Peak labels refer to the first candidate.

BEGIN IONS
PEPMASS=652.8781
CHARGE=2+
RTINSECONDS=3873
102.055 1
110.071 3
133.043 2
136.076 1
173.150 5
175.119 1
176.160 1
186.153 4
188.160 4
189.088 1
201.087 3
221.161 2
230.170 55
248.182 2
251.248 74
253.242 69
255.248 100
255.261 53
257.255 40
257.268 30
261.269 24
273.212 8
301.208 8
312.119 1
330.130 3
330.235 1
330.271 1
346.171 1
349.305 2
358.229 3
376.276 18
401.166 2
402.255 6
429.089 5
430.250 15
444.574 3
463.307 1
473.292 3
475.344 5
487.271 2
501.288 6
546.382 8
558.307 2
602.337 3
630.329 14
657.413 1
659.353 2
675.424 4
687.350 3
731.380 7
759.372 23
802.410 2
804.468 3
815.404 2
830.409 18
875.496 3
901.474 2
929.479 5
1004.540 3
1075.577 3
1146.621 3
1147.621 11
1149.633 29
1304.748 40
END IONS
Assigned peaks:
376.276 → y1
475.344 → y2
546.382 → y3
675.424 → y4
804.468 → y5
875.496 → y6
1004.540 → y7
301.208 → b1
430.250 → b2
501.288 → b3
630.329 → b4
759.372 → b5
830.409 → b6
929.479 → b7
657.413 → y4-H2O
273.212 → a1
402.255 → a2
473.292 → a3
602.337 → a4
731.380 → a5
802.410 → a6
1304.748 → p
102.055 → imm(E)
230.170 → tag ion
Peptide call: (+229.16)-AEAEEAVK(+229.16)
Reliability: high
Other possibilities: none found
Modifications: a TMT 6/10/11-plex tag on the N-terminus and a TMT 6/10/11-plex tag on K8
Calculated monoisotopic mass: 1303.7389 Da
Bonds covered: 7 of 7
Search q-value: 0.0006
Order not shown by the fragments: none

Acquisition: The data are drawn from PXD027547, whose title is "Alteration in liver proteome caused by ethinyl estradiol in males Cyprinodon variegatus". The analysed material came from Cyprinodon variegatus. Sample conditions: run type: fraction series; material: liver; sex: male; TMT mix: 5 ethinyl estradiol 100 ng/L pools and 5 solvent control (DMSO) pools; time: 7 days exposure. Proteolysis was carried out with trypsin. Data acquired on LTQ Orbitrap Elite.